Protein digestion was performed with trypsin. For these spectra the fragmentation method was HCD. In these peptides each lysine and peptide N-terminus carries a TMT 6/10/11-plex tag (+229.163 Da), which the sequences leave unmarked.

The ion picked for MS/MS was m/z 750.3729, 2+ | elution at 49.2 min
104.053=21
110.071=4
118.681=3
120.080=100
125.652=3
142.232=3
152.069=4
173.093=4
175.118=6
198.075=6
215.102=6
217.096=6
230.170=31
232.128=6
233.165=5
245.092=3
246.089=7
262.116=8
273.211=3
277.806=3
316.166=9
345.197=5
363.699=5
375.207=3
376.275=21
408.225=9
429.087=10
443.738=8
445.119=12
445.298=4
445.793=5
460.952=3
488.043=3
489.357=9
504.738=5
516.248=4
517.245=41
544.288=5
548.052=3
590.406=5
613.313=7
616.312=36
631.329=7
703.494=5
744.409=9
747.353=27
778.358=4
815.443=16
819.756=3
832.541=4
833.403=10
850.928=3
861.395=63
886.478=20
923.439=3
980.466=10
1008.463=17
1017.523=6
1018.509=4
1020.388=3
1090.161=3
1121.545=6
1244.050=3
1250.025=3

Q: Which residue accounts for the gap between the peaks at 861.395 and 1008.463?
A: The two peaks differ by 147.068; this matches phenylalanine (F), residue mass 147.068.

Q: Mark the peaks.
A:
| m/z | ion |
|---|---|
| 120.080 | F immonium |
| 861.395 | b6 |
| 517.245 | b3 |
| 616.312 | b4 |
| 230.170 | intact tag |
| 747.353 | b5 |
| 104.053 | M immonium |
| 1008.463 | b7 |
| 833.403 | a6 |
| 980.466 | a7 |
| 408.225 | internal-FLF |
| 262.116 | internal-NF |
| 246.089 | internal-MN |
| 232.128 | y2 |
| 1121.545 | b8 |
| 215.102 | y2-NH3 |
| 345.197 | b1 |

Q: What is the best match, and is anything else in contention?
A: DGDVMNFLFNV
Assignment confidence: high
Alternative assignments: none close
Likely co-fragmented peptide: ANESLAAMIEGVELTLK (3+, m/z 749.76): y1 376.275, y2 489.357, b3 544.288, y3 590.406, y4 703.494, b5 744.409, b6 815.443, b7 886.478, b8 1017.523